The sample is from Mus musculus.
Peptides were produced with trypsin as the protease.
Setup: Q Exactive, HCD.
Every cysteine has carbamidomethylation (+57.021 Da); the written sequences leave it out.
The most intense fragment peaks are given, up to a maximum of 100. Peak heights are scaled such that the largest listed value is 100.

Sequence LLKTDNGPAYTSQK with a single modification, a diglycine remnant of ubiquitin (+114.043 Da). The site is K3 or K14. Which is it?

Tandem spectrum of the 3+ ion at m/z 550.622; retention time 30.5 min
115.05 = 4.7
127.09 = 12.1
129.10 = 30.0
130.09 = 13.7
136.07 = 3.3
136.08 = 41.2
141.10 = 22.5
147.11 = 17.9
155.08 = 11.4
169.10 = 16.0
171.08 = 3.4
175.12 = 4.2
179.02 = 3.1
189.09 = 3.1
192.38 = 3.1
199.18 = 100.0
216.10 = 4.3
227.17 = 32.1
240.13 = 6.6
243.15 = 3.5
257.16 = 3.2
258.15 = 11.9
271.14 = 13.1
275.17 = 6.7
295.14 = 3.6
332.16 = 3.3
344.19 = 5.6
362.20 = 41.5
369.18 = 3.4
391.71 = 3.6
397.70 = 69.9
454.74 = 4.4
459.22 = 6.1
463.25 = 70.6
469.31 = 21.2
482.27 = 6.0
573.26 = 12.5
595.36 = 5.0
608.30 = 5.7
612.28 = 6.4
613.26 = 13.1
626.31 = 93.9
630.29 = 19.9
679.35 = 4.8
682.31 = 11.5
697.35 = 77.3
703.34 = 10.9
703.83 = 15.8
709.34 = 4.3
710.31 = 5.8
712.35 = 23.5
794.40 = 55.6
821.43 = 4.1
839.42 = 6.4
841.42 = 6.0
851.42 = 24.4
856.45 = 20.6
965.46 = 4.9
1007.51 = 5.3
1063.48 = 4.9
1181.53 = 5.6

For y4 at 463.25, y5 at 626.31 and y6 at 697.35, K3 gives a match and placement on K14 gives none. K3 carries the modification: LLK[GG]TDNGPAYTSQK.

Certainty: very strong
Labelled peaks: 147.11 -> y1 +K | 275.17 -> y2 +Q | 362.20 -> y3 +S | 463.25 -> y4 +T | 626.31 -> y5 +Y | 697.35 -> y6 +A | 794.40 -> y7 +P | 397.70 -> y7²⁺ | 851.42 -> y8 +G | 965.46 -> y9 +N | 1181.53 -> y11 +TD | 712.35 -> y12²⁺ +K[GG] | 227.17 -> b2 +LL | 469.31 -> b3 +K[GG] | 856.45 -> b7 | 129.10 -> y1-H2O | 130.09 -> y1-NH3 | 257.16 -> y2-H2O | 258.15 -> y2-NH3 | 344.19 -> y3-H2O | 608.30 -> y5-H2O | 1063.48 -> y10-NH3 | 703.34 -> y12-H2O²⁺ | 703.83 -> y12-NH3²⁺ | 391.71 -> b6-NH3²⁺ | 839.42 -> b7-NH3 | 1007.51 -> b9-NH3 | 199.18 -> a2 | 127.09 -> internal GP-CO | 141.10 -> internal PA-CO | 155.08 -> internal GP | 169.10 -> internal PA | 171.08 -> internal TS-H2O | 189.09 -> internal TS | 216.10 -> internal SQ | 459.22 -> internal K[GG]TD | 573.26 -> internal K[GG]TDN | 136.08 -> imm(Y)